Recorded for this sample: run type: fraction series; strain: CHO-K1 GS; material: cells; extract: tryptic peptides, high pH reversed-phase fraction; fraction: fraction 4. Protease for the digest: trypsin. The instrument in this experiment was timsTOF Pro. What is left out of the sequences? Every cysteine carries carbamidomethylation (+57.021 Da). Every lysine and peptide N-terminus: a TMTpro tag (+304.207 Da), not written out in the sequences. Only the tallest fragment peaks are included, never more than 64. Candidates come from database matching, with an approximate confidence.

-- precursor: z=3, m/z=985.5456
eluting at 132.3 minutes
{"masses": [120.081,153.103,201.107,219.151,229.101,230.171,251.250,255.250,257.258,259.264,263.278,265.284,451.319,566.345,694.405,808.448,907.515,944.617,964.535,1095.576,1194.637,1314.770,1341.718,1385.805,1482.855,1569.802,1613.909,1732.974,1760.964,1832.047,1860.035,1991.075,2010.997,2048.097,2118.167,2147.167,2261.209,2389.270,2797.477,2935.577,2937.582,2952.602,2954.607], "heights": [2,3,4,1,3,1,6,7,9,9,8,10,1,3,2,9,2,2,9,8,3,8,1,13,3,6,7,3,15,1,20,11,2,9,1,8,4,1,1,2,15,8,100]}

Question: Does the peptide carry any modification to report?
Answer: No modification to report.

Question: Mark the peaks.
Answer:
120.08	immonium F
201.11	internal PM-28
229.10	internal PM
451.32	y1
566.35	y2
694.41	y3
808.45	y4
907.52	y5
944.62	b6
964.54	y6
1095.58	y7
1194.64	y8
1314.77	b10
1341.72	y9
1385.81	b11
1482.86	b12
1569.80	y11
1613.91	b13
1732.97	a14
1760.96	b14
1832.05	a15
1860.04	b15
1991.08	b16
2011.00	y16
2048.10	b17
2147.17	b18
2261.21	b19
2389.27	b20
2954.61	precursor

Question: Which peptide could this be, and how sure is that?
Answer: RVIISAPSADAPMFVMGVNQDK (confident)

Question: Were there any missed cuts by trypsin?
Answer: The chain stayed uncut after R1, which makes 1.

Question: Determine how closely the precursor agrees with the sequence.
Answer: The expected m/z is 985.5411, making the error +4.6 ppm.

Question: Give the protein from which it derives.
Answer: Glyceraldehyde-3-phosphate dehydrogenase (GAPDH, P17244), residues 116 to 137 (not unique: other genes encoding it, 7).

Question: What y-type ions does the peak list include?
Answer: y1, y2, y3, y4, y5, y6, y7, y8, y9, y11 and y16.